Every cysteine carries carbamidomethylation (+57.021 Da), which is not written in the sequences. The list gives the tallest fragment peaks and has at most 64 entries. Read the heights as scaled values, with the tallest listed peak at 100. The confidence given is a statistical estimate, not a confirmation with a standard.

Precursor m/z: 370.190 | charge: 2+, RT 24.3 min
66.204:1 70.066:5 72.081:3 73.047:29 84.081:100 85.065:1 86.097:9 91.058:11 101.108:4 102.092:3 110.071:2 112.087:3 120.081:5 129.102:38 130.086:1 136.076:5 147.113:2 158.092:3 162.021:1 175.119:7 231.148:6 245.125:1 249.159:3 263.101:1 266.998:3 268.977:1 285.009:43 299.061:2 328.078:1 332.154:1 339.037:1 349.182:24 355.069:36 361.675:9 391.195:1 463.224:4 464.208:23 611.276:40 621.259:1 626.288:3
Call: IYGGSSR
Confidence in the match: fairly confident
Chemical formula: C31H50N10O11 | Share of listed intensity explained: 17% | Bond coverage: 4 of 6 | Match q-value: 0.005 | Order taken from the database: none
Annotation: imm L/I (86.10), imm R-NH3 (112.09), imm Y (136.08), y1-NH3+ (158.09), y1+ (175.12), y2-NH3+ (245.13), a2+ (249.16), y3-NH3+ (332.15), y3+ (349.18), prec-NH3++ (361.68), b4+ (391.20), y5+ (463.22), y6+ (626.29)

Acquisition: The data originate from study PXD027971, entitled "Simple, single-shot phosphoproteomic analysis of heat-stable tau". Species in the dataset: Macaca mulatta and Rattus norvegicus. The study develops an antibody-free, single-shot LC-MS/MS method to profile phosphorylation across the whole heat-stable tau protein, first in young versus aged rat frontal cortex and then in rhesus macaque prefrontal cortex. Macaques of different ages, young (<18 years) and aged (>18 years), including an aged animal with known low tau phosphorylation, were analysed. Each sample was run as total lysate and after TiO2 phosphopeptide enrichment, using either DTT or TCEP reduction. The sample: material: dorsolateral prefrontal cortex; time: 25.3 years of age; age group: aged; extract: heat-stable fraction, total lysate (unenriched). For digestion, trypsin was used. Instrument = Q Exactive.